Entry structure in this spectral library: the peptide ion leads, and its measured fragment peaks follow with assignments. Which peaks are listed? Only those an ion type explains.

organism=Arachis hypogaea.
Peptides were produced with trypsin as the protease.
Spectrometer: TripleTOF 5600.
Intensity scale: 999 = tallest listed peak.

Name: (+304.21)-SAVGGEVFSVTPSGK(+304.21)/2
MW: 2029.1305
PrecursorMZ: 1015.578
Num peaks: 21
392.244 388 b1
435.282 183 a2
445.264 206 b2-H2O
451.320 351 y1
463.282 817 b2
534.357 264 a3
562.346 582 b3
676.396 197 b5
692.423 999 y4
793.481 389 y5
805.435 842 b6
904.507 279 b7
979.570 352 y7
1006.585 278 p-H2O^2+
1007.068 230 p-NH3^2+
1051.563 180 b8
1126.658 206 y8
1138.610 180 b9
1237.670 241 b10
1338.746 524 b11
1468.803 443 y12
Reliability: confident

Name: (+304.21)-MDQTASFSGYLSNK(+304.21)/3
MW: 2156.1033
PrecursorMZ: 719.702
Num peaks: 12
136.076 869 imm. Y
436.259 407 b1
451.316 999 y1
551.274 872 b2
565.363 223 y2
652.399 347 y3
762.379 434 b4-H2O
765.481 324 y4
780.393 250 b4
851.418 225 b5
920.452 290 b6-H2O
985.567 161 y6
Reliability: confident